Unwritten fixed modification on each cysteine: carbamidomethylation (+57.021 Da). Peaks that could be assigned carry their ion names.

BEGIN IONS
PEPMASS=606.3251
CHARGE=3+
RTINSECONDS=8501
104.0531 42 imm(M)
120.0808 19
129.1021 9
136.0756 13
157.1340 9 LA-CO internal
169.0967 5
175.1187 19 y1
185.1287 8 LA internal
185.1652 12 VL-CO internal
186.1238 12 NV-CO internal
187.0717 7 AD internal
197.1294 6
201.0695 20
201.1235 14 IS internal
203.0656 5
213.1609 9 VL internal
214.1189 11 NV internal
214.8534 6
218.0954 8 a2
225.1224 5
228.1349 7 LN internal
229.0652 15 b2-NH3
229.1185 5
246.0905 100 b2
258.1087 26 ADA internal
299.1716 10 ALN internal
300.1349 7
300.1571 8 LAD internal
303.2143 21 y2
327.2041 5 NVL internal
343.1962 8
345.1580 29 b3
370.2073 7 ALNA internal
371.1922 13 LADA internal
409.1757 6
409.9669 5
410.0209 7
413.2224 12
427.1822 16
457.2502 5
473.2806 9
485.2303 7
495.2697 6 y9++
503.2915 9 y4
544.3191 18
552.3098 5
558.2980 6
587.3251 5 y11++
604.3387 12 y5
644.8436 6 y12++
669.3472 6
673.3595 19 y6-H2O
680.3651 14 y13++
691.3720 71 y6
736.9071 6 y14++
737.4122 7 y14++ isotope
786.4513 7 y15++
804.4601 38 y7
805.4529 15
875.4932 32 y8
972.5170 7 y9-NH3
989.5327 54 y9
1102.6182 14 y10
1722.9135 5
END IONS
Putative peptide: MNVLADALNAISTAEKR
Match confidence: 99%
Mods: none; Formula: C76H133N23O26S; Calculated monoisotopic mass: 1815.9513 Da; Precursor mass error: +1.2 ppm; Share of listed intensity explained: 75%; Bond coverage: 14 of 16; Source protein: 40S ribosomal protein S15a (DPMN_024297, A0A9D4LNM8); Location: 4-20; Neutral mass: 1815.953 Da

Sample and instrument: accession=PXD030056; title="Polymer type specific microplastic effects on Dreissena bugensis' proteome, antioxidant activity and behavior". In terms of species, the sample is from Dreissena rostriformis bugensis. Experimental condition: material: digestive gland. Protease used: trypsin. Instrument of acquisition: Q Exactive HF-X.